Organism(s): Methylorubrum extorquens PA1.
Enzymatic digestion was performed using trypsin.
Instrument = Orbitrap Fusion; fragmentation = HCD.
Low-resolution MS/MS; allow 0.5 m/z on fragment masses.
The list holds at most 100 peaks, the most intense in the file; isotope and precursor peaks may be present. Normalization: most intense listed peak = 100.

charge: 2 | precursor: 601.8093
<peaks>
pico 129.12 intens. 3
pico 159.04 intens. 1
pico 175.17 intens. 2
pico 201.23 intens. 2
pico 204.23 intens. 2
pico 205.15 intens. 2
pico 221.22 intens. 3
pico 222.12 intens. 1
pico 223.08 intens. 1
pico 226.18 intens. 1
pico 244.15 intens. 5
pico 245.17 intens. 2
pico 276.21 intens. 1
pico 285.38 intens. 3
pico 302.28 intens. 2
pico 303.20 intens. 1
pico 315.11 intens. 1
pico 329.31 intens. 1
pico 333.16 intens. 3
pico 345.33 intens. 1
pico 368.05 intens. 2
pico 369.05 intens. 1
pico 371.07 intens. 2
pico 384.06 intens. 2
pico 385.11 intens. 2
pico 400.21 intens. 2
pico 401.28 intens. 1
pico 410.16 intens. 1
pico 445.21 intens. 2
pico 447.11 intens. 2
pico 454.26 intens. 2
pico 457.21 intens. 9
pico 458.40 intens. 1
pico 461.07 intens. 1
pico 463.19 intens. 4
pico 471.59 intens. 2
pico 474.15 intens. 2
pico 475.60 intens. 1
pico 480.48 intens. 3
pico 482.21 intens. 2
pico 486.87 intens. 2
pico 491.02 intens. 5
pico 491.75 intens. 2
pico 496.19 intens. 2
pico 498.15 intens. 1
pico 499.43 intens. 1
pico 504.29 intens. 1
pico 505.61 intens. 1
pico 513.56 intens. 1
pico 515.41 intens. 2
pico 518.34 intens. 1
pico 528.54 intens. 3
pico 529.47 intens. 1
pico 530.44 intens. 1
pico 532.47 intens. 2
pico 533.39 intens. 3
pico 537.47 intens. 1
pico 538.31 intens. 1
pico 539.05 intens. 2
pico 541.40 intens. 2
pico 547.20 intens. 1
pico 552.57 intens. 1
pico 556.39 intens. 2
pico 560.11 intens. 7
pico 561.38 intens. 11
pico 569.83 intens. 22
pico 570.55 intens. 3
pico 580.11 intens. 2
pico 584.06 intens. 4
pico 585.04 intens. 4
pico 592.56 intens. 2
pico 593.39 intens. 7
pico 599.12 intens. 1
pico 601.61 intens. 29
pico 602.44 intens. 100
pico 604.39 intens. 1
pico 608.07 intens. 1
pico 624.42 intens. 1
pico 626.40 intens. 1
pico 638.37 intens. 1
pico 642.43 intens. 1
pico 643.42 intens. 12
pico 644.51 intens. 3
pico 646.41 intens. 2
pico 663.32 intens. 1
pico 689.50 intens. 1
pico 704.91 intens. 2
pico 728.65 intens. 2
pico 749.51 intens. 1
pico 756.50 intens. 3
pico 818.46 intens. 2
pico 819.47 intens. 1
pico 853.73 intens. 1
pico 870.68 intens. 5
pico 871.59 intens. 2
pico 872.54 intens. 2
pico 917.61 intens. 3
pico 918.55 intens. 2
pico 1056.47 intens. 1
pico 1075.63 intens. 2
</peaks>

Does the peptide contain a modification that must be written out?
Yes. On the peptide: oxidation on M1.

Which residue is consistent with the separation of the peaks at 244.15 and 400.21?
Observed 156.06, residue mass 156.10, matched to arginine (R).

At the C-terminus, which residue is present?
K, lysine.

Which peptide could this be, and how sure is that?
M[+15.9949]GQNIWGRPK
Probability correct: 99%
Other possibilities: none

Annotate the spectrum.
y2 244.15
y3 400.21
y4 457.21
y5 643.42
y6 756.50
y7 870.68
y9 2+ 528.54
b3 333.16
b4 447.11
b5 560.11
b8 2+ 480.48
b9 1056.47
y1-H2O 129.12
y2-H2O 226.18
y5-NH3 626.40
b3-H2O 315.11
imm W 159.04
y4 M+1 458.40
y5 M+1 644.51
y7 M+1 871.59

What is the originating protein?
Small ribosomal subunit protein uS4 (rpsD, A9W966), residues 15 to 24.

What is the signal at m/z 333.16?
The peak at m/z 333.16 belongs to b3, i.e. the first 3 residues (MGQ), charge 1+.